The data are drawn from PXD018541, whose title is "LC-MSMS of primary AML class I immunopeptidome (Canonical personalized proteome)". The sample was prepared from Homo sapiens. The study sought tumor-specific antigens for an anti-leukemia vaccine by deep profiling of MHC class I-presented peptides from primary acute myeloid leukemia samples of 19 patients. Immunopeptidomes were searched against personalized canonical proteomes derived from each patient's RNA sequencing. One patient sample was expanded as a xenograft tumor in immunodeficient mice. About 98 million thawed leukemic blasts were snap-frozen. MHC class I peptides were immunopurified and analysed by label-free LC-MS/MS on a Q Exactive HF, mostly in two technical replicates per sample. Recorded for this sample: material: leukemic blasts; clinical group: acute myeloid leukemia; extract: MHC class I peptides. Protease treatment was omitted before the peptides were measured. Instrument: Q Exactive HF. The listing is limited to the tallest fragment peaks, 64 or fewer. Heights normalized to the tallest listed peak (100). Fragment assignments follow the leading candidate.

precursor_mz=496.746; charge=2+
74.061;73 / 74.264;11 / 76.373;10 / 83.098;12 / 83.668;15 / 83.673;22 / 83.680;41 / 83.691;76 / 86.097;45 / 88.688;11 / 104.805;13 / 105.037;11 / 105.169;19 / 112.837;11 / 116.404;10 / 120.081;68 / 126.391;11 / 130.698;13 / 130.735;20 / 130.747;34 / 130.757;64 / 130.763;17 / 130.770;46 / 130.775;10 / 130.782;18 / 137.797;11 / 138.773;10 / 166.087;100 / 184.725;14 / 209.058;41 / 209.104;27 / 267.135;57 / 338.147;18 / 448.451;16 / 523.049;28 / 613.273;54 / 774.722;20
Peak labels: immonium T (74.061), immonium L/I (86.097), immonium F (120.081), y(1) (166.087), b(2) (209.104), y(2) (267.135), b(3) (338.147), b(6) (613.273)
Assignment: AHEFGAITF - 0.99
PTMs: none
Chemical formula: C47H65N11O13
Calculated mass: 991.4763 Da
Bond coverage: 5 of 8
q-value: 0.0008
Source protein: 5-aminolevulinate synthase, non-specific, mitochondrial (ALAS1, P13196)
Residues: 401-409
Organism: Homo sapiens
Observed mass: 991.477 Da